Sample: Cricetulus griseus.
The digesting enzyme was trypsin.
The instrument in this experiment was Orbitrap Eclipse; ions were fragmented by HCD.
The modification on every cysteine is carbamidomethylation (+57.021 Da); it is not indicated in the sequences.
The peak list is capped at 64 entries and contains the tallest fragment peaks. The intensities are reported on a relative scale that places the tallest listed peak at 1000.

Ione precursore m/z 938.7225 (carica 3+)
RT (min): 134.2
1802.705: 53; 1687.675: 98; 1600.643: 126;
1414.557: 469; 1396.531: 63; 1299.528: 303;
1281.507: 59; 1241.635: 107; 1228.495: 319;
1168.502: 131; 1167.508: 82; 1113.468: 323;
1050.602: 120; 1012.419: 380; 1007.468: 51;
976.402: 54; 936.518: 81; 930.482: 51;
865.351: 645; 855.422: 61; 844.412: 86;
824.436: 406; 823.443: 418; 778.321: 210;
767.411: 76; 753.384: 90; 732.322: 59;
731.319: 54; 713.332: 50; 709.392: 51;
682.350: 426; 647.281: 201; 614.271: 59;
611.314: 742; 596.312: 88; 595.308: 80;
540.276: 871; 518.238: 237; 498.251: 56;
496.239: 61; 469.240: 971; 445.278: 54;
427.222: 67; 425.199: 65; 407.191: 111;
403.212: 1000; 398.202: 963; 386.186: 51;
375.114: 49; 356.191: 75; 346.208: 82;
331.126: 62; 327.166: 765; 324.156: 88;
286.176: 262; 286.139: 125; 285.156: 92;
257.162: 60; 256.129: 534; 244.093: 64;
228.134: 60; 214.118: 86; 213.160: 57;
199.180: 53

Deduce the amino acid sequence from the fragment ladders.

A neutral mass of 2813.146 Da follows from the precursor at m/z 938.7225 with charge 3+.

From the C-terminus, the y series, with water plus one proton (19.018) as its origin:
y(n) 403.212: +384.194 = residues not identified by this step
y(n) 518.238: +115.026 = D
y(n) 647.281: +129.043 = E
y(n) 778.321: +131.040 = M
y(n) 865.351: +87.030 = S
y(n) 1012.419: +147.068 = F
y(n) 1113.468: +101.049 = T
y(n) 1228.495: +115.027 = D
y(n) 1299.528: +71.033 = A
y(n) 1414.557: +115.029 = D
y(n) 1600.643: +186.086 = W
y(n) 1687.675: +87.032 = S
y(n) 1802.705: +115.030 = D
The whole peptide (MH+) lies 1011.45 above the last y ion, matching residues not identified by this step

b series (read from the N-terminus; start 1.007, a proton):
b(n) 256.129: +255.122 = residues not identified by this step
b(n) 327.166: +71.037 = A
b(n) 398.202: +71.036 = A
b(n) 469.240: +71.038 = A
b(n) 540.276: +71.036 = A
b(n) 611.314: +71.038 = A
b(n) 682.350: +71.036 = A
b(n) 753.384: +71.034 = A

Between the cleavages of b 753.384 and y 1802.705, by the precursor mass: 259.07 = residues not identified by this step

That gives (255.122 Da)AAAAAAA(259.07 Da)DSWDADTFSMED(384.194 Da); these steps do not settle the rest.

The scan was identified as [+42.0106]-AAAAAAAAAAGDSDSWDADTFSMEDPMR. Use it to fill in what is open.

[+42.0106]-AAA accounts for the 255.122 gap (calc. 255.122).
GDS accounts for the 259.07 gap (calc. 259.080).
PMR accounts for the 384.194 gap (calc. 384.194).
Total: 2813.154 Da calculated, 2813.146 Da from the precursor.

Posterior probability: 99%
Fragment ions: AAA internal = 214.118; a3 = 228.134; AGD internal = 244.093; b3 = 256.129; AAAA internal = 285.156; b4 = 327.166; AGDS internal = 331.126; GDSD internal = 375.114; y3-NH3 = 386.186; b5 = 398.202; y3 = 403.212; b6 = 469.240; y4 = 518.238; b7 = 540.276; b8 = 611.314; y5 = 647.281; b9 = 682.350; b10 = 753.384; y6 = 778.321; y7 = 865.351; y8 = 1012.419; y9 = 1113.468; y10 = 1228.495; y11 = 1299.528; y12 = 1414.557; y13 = 1600.643; y14 = 1687.675; y15 = 1802.705
Probably mixed in: DGILSDEIYCPPETAVLLGSYAVQAK (3+), giving b3 = 286.139; y3 = 346.208; y4 = 445.278; y9 = 936.518